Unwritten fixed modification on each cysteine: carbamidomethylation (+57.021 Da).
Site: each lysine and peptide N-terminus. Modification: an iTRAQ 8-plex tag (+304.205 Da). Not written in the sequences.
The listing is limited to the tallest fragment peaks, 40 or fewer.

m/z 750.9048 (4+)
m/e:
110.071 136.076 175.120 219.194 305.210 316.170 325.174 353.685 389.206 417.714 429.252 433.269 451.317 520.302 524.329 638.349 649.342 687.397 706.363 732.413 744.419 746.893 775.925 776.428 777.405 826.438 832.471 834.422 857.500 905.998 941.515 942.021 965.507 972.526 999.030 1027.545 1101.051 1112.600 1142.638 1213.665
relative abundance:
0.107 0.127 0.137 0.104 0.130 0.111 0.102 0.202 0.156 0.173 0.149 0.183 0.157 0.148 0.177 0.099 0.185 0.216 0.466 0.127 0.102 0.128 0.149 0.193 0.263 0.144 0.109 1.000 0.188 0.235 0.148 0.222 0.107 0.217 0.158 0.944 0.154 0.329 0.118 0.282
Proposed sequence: GASEGAGLGN[Deamidated]AFLSHIAAVDGIYHLVR, probability 95%
PTMs: deamidation on N10; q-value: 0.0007; Observed mass: 2999.590 Da; Order taken from the database: G1-A2, H15-I16, H24-V26
Peak labels: imm. H = 110.071, imm. Y = 136.076, y(1) = 175.120, intact tag = 305.210, y(7)^2+ = 429.252, b(2) = 433.269, b(3) = 520.302, y(4) = 524.329, b(4) = 649.342, y(5) = 687.397, b(5) = 706.363, y(13)^2+ = 732.413, y(14)^2+ = 775.925, y(14)^2+ M+1 = 776.428, b(6) = 777.405, y(15)^2+ = 832.471, b(7) = 834.422, y(7) = 857.500, y(16)^2+ = 905.998, y(17)^2+ = 941.515, y(17)^2+ M+1 = 942.021, b(18)^2+ = 965.507, y(8) = 972.526, y(18)^2+ = 999.030, y(19)^2+ = 1027.545, b(21)^2+ = 1101.051, y(21)^2+ = 1112.600, y(10) = 1142.638, y(11) = 1213.665

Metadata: In terms of species, the sample is from Phaeodactylum tricornutum. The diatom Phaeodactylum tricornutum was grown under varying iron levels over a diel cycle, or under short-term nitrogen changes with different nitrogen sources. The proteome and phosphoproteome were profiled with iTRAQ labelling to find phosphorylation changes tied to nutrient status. Conditions of this sample: material: cells. The enzyme used for digestion was trypsin. Instrument for these spectra: LTQ Orbitrap Velos.